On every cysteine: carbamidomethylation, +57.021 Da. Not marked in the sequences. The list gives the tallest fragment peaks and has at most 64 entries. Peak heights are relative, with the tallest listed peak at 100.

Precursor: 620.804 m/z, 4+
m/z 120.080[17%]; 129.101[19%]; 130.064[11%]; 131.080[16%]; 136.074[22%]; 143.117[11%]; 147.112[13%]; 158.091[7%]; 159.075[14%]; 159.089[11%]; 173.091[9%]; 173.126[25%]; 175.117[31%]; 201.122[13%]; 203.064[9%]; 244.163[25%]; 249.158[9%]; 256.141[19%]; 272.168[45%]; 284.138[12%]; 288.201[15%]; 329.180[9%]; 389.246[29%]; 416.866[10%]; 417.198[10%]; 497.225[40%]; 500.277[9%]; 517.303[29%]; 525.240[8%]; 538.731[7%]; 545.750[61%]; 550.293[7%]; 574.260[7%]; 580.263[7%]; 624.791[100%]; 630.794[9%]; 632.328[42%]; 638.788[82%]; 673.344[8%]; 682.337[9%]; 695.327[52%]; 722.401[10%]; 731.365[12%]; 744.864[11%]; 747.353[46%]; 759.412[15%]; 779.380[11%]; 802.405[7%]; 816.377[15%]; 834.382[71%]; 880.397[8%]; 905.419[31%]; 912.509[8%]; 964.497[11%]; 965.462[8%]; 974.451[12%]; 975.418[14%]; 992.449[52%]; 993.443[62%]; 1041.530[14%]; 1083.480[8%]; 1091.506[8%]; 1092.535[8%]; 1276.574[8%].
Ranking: {"TVQFHHENPWIVSASDDQTIR": "confident, 99%"}
Explained intensity: 65% | Bond coverage: 15 of 20 | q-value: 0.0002
Marked peaks:
m/z 120.080[17%] = imm F; 129.101[19%] = ?; 130.064[11%] = ?; 131.080[16%] = internal-SA-CO; 136.074[22%] = ?; 143.117[11%] = ?; 147.112[13%] = ?; 158.091[7%] = y1-NH3; 159.075[14%] = internal-SA; 159.089[11%] = imm W; 173.091[9%] = ?; 173.126[25%] = a2; 175.117[31%] = y1; 201.122[13%] = b2; 203.064[9%] = internal-SD; 244.163[25%] = ?; 249.158[9%] = ?; 256.141[19%] = internal-PW-CO; 272.168[45%] = ?; 284.138[12%] = internal-PW; 288.201[15%] = y2; 329.180[9%] = b3; 389.246[29%] = y3; 416.866[10%] = ?; 417.198[10%] = ?; 497.225[40%] = b8^2; 500.277[9%] = y4-NH3; 517.303[29%] = y4; 525.240[8%] = ?; 538.731[7%] = ?; 545.750[61%] = b9^2; 550.293[7%] = ?; 574.260[7%] = ?; 580.263[7%] = ?; 624.791[100%] = ?; 630.794[9%] = ?; 632.328[42%] = y5; 638.788[82%] = b10^2; 673.344[8%] = ?; 682.337[9%] = ?; 695.327[52%] = b11^2; 722.401[10%] = ?; 731.365[12%] = ?; 744.864[11%] = b12^2; 747.353[46%] = y6; 759.412[15%] = ?; 779.380[11%] = b13-H2O^2; 802.405[7%] = ?; 816.377[15%] = y7-H2O; 834.382[71%] = y7; 880.397[8%] = ?; 905.419[31%] = y8; 912.509[8%] = ?; 964.497[11%] = ?; 965.462[8%] = ?; 974.451[12%] = y9-H2O; 975.418[14%] = ?; 992.449[52%] = y9; 993.443[62%] = b8; 1041.530[14%] = ?; 1083.480[8%] = ?; 1091.506[8%] = y10; 1092.535[8%] = ?; 1276.574[8%] = b10.

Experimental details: The sample was obtained from Arabidopsis thaliana. Experimental condition: genotype: PRR9:PRR9-GFP transgenic; material: seedlings; treatment: blue light 40 µmol m-2 s-1; time: 5 h blue light from ZT0 (ZT5); medium: MS medium with 3% sucrose; extract: GFP-Trap immunoprecipitation of PRR9-GFP, on-bead trypsin digest. The proteins were cleaved with trypsin. How were the spectra acquired? On Orbitrap Fusion Lumos, using HCD.